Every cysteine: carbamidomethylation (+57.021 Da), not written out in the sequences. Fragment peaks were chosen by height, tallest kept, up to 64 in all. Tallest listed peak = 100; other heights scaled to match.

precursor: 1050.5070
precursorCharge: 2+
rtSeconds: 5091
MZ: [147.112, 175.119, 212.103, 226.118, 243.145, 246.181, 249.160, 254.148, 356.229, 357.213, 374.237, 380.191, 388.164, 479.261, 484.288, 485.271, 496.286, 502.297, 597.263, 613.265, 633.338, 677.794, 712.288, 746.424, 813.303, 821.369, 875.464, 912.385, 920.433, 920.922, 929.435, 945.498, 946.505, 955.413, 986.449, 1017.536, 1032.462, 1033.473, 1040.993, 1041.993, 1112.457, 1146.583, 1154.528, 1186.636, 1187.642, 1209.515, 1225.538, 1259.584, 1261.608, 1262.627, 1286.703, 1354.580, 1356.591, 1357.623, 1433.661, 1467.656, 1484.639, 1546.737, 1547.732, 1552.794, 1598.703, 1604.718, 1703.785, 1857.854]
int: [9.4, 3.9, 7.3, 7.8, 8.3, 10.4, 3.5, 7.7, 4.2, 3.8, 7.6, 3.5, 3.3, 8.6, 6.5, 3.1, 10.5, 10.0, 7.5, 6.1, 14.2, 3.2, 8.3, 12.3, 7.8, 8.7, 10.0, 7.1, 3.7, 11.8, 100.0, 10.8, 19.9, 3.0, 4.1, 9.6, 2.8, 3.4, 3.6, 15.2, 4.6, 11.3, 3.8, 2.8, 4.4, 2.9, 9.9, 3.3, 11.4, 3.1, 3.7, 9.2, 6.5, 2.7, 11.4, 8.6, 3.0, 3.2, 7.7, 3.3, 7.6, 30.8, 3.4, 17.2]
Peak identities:
* 147.112 = y1
* 246.181 = y2
* 374.237 = y3
* 502.297 = y4
* 633.338 = y5
* 746.424 = y6
* 875.464 = y7
* 946.505 = y8
* 1017.536 = y9
* 1146.583 = y10
* 1261.608 = y11
* 1433.661 = y13
* 1604.718 = y15
* 1703.785 = y16
* 1857.854 = y18
* 929.435 = y18^2+
* 986.449 = y19^2+
* 243.145 = b2
* 496.286 = b5
* 1225.538 = b13
* 1354.580 = b14
* 677.794 = b14^2+
* 1467.656 = b15
* 1598.703 = b16
* 356.229 = y3-18
* 357.213 = y3-17
* 484.288 = y4-18
* 485.271 = y4-17
* 920.433 = y18-18^2+
* 920.922 = y18-17^2+
* 226.118 = b2-17
* 380.191 = b4-17
* 479.261 = b5-17
* 1041.993 = precursor-17^2+
* 212.103 = internal NP
* 254.148 = internal PGV
* 388.164 = internal MQQ
ID: KNPGVGNGDDEAAELMQQVK
Probability: 99%
Other possibilities: none
Formula: C86H142N26O33S
Calculated monoisotopic mass: 2098.9953 Da
Backbone bonds with an ion: 16 of 19
Source protein: Microtubule-associated protein RP/EB family member 1 (Mapre1, Q61166)
Location: 182-201
Precursor neutral mass: 2098.999 Da

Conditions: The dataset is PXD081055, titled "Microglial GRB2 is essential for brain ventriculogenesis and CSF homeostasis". The sample under study is from Mus musculus. Whole brain lysed in RIPA, reduced, alkylated, chloroform/methanol precipitated, LysC/trypsin digested, C18 desalted; nanoLC (nanoACQUITY C18, 180 min gradient) on Q Exactive Plus, data-dependent top-20 HCD, label-free quantification. The peptides come from proteins digested with trypsin. For these measurements the instrument was Q Exactive Plus and fragmentation was done by HCD.